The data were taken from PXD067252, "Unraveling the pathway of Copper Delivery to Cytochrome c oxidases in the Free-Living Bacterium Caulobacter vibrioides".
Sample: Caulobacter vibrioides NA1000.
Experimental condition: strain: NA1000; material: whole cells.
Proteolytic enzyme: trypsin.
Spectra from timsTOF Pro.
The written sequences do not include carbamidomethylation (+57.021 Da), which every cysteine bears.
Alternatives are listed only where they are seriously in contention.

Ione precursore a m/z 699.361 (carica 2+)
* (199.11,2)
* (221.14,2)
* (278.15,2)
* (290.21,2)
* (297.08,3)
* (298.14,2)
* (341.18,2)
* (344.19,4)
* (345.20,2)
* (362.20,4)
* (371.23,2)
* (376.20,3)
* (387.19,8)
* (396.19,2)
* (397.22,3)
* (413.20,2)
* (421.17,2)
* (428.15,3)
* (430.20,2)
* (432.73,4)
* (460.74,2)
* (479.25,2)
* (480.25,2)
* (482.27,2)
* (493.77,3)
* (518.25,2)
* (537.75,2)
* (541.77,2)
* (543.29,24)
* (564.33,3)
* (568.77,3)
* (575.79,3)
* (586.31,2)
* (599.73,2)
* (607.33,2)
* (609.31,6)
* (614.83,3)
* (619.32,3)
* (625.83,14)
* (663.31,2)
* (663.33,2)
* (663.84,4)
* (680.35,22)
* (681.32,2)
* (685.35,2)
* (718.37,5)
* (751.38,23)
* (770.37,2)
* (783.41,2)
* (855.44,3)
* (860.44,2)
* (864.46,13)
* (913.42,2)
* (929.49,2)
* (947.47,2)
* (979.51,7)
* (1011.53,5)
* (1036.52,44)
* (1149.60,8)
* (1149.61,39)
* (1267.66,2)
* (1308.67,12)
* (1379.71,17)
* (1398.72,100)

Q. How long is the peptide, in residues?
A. Number of residues: 13.

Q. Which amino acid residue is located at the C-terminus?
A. Residue: alanine (A).

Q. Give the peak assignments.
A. 298.14 int. PEA, 344.19 b3-H2O, 362.20 b3, 376.20 y7++, 387.19 y4, 432.73 y8++, 543.29 y5, 619.32 b11++, 625.83 y12++, 663.31 y6-NH3, 680.35 y6, 718.37 b7, 751.38 y7, 855.44 b8, 864.46 y8, 979.51 y9, 1011.53 b9, 1036.52 y10, 1149.60 y11, 1308.67 b12

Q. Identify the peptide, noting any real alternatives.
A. FTLGDLAHRPEAA 0.99

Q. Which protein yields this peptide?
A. Phosphohydrolase, Icc family (CCNA_01216, A0A0H3C7L2), residues 293 to 305.